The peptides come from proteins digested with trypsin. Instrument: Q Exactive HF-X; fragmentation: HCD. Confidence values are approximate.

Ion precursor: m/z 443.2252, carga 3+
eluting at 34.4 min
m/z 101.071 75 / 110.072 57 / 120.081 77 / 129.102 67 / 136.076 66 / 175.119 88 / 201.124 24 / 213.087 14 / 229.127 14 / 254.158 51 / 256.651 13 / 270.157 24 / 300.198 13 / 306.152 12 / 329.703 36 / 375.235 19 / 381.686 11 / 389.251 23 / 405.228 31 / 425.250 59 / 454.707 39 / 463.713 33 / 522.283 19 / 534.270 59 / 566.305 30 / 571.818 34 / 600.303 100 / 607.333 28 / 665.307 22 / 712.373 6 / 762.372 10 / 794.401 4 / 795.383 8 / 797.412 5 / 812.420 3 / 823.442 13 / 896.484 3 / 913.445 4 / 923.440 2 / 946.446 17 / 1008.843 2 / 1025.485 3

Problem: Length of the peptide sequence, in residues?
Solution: It has 12 residues.

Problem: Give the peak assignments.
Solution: 101.07 [a2], 175.12 [y1], 381.69 [y6^2], 405.23 [y3], 534.27 [y4], 566.31 [b6], 600.30 [y10^2], 665.31 [y5], 762.37 [y6], 794.40 [b8], 923.44 [b9], 946.45 [y8]

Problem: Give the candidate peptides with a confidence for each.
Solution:
- GAPRPSPMEVMR: 99%

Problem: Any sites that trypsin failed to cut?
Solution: No missed sites.